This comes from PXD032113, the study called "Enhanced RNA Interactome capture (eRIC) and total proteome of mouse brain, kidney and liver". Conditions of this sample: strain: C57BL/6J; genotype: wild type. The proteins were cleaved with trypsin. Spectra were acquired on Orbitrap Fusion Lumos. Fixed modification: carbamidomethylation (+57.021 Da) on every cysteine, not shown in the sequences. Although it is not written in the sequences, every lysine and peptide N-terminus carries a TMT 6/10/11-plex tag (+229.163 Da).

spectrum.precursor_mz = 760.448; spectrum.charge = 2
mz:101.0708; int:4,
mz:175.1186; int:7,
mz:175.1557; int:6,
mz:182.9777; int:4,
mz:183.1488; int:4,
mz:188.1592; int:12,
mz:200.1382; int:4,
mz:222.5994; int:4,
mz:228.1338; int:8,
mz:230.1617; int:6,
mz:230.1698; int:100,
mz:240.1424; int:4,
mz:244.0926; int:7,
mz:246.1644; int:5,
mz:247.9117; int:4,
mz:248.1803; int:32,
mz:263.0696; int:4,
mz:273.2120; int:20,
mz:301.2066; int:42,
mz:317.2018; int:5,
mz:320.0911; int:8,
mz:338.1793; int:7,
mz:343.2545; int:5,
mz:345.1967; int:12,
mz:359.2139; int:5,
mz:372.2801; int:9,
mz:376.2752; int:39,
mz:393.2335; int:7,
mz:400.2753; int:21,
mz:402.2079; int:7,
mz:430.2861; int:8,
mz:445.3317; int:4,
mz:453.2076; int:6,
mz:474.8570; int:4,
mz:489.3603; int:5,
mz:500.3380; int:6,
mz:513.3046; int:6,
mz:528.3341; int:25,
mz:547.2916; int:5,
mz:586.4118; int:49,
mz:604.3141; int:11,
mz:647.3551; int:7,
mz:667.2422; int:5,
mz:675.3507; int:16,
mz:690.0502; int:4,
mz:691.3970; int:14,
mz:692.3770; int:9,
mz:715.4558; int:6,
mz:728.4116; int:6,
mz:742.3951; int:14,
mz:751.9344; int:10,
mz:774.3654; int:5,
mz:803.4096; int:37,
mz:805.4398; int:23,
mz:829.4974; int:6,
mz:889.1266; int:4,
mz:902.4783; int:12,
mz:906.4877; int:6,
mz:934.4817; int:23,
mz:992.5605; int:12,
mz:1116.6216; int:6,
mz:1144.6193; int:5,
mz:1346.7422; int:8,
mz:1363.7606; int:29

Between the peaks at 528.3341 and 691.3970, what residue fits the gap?
Gap 163.0629: tyrosine (Y), residue mass 163.0633.

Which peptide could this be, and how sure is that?
* AVQYNEPLK, 99%

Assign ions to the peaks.
| m/z | ion |
|---|---|
| 230.1698 | whole tag |
| 586.4118 | y3 |
| 301.2066 | b1 |
| 376.2752 | y1 |
| 528.3341 | b3 |
| 934.4817 | b6 |
| 805.4398 | b5 |
| 400.2753 | b2 |
| 273.2120 | a1 |
| 691.3970 | b4 |
| 992.5605 | y6 |
| 751.9344 | precursor-NH3++ |
| 372.2801 | a2 |
| 829.4974 | y5 |
| 715.4558 | y4 |
| 906.4877 | a6 |
| 1116.6216 | a8 |
| 500.3380 | a3 |
| 1144.6193 | b8 |
| 489.3603 | y2 |
| 101.0708 | imm(Q) |

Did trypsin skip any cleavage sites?
It has none.

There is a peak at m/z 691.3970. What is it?
m/z: 691.3970 | Ion: b4 | Description: the first 4 residues (AVQY), charge 1+

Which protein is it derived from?
Protein RRP5 homolog (Pdcd11, Q6NS46), residues 1675 to 1683.

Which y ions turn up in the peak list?
y1, y2, y3, y4, y5 and y6.